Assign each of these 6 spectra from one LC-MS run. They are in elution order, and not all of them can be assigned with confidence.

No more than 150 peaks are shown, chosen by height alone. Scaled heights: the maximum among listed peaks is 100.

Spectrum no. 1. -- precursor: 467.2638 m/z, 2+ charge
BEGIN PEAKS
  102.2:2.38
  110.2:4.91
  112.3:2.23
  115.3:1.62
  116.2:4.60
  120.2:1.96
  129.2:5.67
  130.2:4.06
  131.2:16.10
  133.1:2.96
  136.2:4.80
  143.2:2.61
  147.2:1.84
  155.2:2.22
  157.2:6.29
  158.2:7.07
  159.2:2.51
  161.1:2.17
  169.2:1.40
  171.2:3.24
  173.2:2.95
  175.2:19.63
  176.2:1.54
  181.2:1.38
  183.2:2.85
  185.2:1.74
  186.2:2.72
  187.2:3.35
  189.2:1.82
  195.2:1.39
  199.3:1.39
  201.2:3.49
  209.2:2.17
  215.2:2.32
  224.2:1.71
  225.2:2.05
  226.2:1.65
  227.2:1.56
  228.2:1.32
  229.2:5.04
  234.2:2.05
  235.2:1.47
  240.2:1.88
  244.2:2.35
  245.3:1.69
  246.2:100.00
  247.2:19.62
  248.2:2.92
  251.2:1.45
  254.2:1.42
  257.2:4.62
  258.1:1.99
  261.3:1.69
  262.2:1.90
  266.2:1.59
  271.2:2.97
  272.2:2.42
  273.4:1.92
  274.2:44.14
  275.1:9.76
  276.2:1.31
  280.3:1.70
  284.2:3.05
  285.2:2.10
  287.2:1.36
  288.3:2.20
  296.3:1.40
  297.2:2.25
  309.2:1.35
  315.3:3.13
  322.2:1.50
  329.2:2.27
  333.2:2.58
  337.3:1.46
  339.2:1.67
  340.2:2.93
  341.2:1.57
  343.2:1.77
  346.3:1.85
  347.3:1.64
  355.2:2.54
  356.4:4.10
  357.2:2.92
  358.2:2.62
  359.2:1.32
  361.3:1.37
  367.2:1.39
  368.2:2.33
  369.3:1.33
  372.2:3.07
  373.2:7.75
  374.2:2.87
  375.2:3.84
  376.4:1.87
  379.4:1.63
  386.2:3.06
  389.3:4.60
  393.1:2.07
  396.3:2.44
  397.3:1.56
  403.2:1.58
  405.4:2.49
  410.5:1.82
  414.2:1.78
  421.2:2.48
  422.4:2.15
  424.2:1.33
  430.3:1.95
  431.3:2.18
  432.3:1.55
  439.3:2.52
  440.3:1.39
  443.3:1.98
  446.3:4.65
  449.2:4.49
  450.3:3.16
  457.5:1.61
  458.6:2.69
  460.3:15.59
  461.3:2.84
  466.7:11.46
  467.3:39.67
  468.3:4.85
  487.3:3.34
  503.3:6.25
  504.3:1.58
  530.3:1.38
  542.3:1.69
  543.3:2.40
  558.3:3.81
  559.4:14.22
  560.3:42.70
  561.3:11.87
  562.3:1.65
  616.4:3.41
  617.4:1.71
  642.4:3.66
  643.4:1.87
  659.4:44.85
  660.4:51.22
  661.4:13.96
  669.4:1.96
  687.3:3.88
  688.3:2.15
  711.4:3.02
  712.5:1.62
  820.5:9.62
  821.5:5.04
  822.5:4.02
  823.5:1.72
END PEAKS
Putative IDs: {"LC(cam)TVATLR": "98%"}
Monoisotopic mass: 932.5113 Da
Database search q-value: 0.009
Neutral mass: 932.513 Da
Order not shown by the fragments: none
Annotation: 158.2 [y1-17]; 175.2 [y1]; 246.2 [a2]; 274.2 [b2]; 288.3 [y2]; 372.2 [y3-17]; 375.2 [b3]; 389.3 [y3]; 460.3 [y4]; 461.3 [y4 isotope]; 559.4 [y5]; 642.4 [y6-18]; 660.4 [y6]; 661.4 [y6 isotope]; 820.5 [y7]; 821.5 [y7 isotope]

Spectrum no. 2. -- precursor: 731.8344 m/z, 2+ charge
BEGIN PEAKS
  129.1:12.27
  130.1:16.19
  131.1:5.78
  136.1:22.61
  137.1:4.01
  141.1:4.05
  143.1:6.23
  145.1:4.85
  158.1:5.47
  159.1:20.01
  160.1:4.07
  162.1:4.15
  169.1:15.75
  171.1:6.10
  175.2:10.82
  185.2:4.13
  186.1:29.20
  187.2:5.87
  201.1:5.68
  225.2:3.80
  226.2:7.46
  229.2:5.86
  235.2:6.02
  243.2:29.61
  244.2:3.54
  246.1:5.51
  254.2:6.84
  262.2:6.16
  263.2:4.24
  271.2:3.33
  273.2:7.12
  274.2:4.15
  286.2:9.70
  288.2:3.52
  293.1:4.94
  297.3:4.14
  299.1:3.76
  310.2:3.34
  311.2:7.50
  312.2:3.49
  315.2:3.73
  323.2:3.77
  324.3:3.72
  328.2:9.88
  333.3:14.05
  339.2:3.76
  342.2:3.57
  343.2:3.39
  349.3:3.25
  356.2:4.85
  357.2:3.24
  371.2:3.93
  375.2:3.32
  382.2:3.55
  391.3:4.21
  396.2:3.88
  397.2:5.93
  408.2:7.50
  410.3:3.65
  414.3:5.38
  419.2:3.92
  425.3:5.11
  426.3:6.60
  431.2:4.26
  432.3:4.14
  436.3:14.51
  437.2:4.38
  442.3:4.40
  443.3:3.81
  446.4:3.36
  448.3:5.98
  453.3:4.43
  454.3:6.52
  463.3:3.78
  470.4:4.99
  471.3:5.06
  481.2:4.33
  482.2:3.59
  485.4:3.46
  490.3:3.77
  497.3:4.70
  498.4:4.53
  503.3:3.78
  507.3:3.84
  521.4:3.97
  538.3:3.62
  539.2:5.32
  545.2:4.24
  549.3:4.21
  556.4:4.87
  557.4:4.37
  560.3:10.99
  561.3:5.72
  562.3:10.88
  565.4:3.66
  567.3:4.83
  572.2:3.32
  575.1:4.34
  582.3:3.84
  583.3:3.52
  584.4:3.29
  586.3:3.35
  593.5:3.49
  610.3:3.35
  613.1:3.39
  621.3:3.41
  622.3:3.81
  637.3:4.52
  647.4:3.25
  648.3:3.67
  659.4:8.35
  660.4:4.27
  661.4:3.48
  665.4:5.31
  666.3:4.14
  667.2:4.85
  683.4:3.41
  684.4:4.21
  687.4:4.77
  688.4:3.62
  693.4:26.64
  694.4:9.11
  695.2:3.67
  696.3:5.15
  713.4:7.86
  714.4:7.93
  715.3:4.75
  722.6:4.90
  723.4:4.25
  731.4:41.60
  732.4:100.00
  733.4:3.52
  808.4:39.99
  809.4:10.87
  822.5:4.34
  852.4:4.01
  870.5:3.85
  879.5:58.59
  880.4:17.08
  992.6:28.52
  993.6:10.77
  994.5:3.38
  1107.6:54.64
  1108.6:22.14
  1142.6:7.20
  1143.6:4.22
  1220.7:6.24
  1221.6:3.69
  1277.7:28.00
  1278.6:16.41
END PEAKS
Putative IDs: {"GQGLDLADMNDASR": "99%"}
Monoisotopic mass: 1461.6518 Da
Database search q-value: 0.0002
Neutral mass: 1461.654 Da
Order not shown by the fragments: G1-Q2
Annotation: 169.1 [b2-17]; 175.2 [y1]; 186.1 [b2]; 225.2 [b3-18]; 226.2 [b3-17]; 243.2 [b3]; 262.2 [y2]; 315.2 [y3-18]; 328.2 [a4]; 333.3 [y3]; 339.2 [b4-17]; 356.2 [b4]; 448.3 [y4]; 453.3 [b5-18]; 454.3 [b5-17]; 471.3 [b5]; 556.4 [a6]; 562.3 [y5]; 567.3 [b6-17]; 637.3 [b7-18]; 693.4 [y6]; 694.4 [y6 isotope]; 808.4 [y7]; 809.4 [y7 isotope]; 879.5 [y8]; 880.4 [y8 isotope]; 992.6 [y9]; 993.6 [y9 isotope]; 1107.6 [y10]; 1108.6 [y10 isotope]; 1220.7 [y11]; 1221.6 [y11 isotope]; 1277.7 [y12]; 1278.6 [y12 isotope]

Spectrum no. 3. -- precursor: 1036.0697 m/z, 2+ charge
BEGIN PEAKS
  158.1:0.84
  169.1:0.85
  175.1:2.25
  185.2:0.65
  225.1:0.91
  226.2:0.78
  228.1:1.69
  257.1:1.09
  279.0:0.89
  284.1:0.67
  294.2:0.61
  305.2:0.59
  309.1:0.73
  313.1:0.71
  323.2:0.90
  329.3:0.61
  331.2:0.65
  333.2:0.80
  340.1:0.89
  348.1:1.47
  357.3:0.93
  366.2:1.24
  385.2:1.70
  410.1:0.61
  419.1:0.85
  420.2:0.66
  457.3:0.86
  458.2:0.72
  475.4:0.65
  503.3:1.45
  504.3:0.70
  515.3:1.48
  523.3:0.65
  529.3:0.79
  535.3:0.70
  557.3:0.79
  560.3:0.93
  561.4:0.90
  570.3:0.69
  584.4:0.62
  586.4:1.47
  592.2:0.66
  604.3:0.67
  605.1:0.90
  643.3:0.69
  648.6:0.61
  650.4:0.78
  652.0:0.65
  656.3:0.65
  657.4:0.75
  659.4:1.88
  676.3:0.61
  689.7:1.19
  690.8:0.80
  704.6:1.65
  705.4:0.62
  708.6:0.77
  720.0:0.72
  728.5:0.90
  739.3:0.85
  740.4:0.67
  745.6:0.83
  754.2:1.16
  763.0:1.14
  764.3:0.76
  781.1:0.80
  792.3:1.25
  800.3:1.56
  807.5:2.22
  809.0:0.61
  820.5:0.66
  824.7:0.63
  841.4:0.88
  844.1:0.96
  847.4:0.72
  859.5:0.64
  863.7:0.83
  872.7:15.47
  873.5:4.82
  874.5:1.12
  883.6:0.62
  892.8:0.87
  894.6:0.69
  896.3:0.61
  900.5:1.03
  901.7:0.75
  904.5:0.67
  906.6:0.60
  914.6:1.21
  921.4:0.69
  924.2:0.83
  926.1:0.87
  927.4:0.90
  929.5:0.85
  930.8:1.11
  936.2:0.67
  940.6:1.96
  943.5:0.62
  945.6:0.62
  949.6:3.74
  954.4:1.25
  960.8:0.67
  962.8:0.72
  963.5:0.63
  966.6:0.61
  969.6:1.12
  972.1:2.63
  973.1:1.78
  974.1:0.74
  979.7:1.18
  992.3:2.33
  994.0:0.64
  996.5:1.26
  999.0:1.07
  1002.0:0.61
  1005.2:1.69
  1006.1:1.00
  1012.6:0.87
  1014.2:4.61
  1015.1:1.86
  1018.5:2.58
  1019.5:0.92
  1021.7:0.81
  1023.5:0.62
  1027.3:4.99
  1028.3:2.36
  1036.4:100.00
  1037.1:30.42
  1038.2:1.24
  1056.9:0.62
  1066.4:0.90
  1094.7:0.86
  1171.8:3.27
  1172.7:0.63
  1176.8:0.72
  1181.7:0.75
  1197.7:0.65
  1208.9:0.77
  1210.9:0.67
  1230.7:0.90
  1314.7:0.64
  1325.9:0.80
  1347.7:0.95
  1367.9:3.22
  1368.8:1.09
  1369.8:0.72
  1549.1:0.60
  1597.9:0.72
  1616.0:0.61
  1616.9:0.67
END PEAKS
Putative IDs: not identified
Neutral mass: 2070.125 Da

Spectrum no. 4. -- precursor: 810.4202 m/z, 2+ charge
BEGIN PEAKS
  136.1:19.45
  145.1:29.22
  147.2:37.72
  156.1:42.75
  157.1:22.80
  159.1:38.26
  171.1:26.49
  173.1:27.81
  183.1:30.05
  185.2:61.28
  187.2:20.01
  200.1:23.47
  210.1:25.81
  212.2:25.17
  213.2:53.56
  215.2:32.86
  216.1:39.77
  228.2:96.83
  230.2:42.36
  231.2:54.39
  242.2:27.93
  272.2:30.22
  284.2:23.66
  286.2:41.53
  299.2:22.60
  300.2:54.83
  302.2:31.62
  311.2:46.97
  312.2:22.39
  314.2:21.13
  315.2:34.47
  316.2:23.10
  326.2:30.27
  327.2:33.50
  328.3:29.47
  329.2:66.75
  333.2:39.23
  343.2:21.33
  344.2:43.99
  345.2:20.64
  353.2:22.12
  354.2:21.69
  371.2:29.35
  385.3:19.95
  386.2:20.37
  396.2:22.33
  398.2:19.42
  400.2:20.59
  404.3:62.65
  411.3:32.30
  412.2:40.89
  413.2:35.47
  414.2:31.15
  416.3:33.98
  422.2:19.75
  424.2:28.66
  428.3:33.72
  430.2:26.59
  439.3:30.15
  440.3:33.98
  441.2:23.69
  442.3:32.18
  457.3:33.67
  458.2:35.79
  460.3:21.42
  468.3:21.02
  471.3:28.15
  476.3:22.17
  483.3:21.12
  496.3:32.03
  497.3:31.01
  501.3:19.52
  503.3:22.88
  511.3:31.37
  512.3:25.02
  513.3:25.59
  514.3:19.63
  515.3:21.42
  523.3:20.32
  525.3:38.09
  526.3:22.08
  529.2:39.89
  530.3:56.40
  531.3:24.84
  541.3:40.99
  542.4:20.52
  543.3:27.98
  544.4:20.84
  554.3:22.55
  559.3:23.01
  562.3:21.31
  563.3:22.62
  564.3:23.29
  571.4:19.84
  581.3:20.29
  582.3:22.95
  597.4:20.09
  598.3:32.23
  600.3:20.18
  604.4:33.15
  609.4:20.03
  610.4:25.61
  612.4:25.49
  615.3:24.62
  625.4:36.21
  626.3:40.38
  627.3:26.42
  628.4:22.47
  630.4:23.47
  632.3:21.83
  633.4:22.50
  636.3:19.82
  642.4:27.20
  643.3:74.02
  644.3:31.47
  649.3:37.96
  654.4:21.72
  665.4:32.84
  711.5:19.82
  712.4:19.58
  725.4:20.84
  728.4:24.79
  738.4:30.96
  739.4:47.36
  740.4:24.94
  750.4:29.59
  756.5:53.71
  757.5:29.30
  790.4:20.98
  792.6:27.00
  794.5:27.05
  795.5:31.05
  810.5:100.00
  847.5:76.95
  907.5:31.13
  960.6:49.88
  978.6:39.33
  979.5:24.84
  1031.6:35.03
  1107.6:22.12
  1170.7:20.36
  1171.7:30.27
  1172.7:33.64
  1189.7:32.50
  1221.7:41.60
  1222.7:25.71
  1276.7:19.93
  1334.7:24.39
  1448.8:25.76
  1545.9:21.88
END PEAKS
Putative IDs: {"VDALNEAIEFETIR": "90%"}
Monoisotopic mass: 1618.8203 Da
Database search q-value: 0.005
Neutral mass: 1618.826 Da
Order not shown by the fragments: V1-D2, F10-R14
Annotation: 187.2 [a2]; 215.2 [b2]; 286.2 [b3]; 371.2 [a4 or y3-18]; 501.3 [y4-17]; 513.3 [b5]; 554.3 [y9(2+)]; 642.4 [b6]; 665.4 [y5]; 794.5 [y6]; 907.5 [y7]; 978.6 [y8]; 979.5 [y8 isotope]; 1107.6 [y9]; 1221.7 [y10]; 1222.7 [y10 isotope]; 1334.7 [y11]

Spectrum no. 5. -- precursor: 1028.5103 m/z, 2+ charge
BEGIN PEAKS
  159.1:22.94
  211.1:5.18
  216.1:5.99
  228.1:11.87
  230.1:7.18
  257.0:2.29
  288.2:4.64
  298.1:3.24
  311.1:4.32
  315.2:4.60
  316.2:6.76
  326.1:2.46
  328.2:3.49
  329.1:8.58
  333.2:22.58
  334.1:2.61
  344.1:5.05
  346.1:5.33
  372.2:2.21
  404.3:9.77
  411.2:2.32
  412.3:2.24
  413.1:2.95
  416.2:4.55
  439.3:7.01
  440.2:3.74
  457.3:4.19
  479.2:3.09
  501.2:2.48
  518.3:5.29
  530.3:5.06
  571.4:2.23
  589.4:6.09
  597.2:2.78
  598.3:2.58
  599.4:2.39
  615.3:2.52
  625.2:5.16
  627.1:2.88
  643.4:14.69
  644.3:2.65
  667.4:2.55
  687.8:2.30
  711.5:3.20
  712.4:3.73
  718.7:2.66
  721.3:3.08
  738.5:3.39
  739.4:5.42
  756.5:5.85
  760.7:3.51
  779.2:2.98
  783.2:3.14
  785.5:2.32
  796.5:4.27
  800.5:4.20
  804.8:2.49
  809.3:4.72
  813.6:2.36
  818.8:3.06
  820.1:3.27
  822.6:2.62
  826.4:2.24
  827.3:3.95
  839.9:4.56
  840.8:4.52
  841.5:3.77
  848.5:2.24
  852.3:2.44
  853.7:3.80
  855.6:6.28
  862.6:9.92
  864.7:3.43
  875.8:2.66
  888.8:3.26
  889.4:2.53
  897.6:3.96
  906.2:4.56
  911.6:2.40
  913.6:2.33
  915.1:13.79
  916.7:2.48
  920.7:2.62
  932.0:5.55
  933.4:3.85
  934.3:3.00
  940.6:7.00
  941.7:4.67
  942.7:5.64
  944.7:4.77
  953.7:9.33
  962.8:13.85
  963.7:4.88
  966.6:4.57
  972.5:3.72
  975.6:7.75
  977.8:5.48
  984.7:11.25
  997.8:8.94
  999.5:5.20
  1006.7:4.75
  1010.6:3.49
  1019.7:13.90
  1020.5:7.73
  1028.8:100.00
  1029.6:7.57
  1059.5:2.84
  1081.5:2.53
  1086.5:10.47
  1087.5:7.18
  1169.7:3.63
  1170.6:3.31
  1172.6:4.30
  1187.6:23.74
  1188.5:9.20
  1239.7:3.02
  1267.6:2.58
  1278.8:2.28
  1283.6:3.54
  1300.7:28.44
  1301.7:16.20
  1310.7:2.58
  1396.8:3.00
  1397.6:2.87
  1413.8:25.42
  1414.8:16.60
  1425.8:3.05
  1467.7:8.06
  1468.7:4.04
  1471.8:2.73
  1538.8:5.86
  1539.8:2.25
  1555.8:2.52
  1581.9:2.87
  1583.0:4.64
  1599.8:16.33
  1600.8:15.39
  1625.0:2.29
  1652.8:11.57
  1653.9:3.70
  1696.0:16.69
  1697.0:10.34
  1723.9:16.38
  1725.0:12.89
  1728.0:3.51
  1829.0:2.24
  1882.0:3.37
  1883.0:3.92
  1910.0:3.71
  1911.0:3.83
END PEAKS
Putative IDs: not identified
Neutral mass: 2055.006 Da

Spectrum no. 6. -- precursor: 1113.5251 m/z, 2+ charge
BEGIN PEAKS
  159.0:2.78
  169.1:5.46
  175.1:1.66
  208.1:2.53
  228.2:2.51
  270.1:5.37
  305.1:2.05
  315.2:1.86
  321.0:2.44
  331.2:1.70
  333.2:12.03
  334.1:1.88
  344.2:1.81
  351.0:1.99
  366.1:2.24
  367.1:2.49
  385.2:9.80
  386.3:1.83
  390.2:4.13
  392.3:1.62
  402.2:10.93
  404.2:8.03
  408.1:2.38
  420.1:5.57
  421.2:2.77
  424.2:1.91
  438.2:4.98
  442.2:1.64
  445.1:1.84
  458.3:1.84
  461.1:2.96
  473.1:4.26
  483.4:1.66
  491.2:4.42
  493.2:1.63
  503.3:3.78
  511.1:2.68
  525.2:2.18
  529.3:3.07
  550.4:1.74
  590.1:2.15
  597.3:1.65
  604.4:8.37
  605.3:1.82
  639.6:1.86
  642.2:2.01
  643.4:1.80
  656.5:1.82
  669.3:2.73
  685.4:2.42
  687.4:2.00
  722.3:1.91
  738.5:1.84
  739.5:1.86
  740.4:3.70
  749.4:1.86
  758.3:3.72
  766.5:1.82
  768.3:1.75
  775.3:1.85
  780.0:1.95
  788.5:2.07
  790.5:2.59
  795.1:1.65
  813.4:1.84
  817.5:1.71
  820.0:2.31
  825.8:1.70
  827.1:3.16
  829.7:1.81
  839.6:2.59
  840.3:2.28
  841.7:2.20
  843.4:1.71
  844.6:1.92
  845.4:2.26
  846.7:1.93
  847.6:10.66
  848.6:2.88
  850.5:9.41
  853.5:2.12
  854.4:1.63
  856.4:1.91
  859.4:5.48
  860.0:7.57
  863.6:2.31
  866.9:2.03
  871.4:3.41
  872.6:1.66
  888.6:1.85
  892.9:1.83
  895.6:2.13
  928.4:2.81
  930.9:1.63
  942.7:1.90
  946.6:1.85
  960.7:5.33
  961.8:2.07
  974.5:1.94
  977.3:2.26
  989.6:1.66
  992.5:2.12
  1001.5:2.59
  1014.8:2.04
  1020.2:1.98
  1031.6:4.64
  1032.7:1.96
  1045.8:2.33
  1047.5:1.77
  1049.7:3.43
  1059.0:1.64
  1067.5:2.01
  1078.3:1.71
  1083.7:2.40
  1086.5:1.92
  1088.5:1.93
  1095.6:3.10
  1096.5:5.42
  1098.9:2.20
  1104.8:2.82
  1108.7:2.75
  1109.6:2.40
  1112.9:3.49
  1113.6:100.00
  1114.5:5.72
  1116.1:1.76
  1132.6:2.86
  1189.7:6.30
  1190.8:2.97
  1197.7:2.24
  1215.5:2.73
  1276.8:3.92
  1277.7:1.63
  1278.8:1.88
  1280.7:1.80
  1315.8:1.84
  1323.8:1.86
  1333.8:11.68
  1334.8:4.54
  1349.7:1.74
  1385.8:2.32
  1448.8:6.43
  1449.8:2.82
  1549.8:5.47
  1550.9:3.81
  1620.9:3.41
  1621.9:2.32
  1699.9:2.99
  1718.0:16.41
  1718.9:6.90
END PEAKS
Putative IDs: unassigned
Neutral mass: 2225.036 Da

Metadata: Source species: Trypanosoma brucei. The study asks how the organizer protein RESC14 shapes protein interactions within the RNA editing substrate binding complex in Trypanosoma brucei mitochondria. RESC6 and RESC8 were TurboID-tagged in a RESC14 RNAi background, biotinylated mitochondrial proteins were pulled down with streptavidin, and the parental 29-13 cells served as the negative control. Biotin labelling (100 µM, 20 min), mitochondrial isolation, streptavidin bead pulldown, SDS-aided on-bead precipitation and trypsin digestion; nano-LC on a 65 cm CSH C18 column, Orbitrap Fusion Lumos, DDA with HCD and ion trap MS2. Experimental condition: strain: procyclic form 29-13; material: mitochondrial extract; extract: streptavidin pulldown of biotinylated proteins; genotype: RESC6-TurboID, RESC14 RNAi. Proteins were proteolysed with trypsin. Instrument used: Orbitrap Fusion Lumos. Fragmentation used: HCD. Fragment tolerance: 0.5 m/z.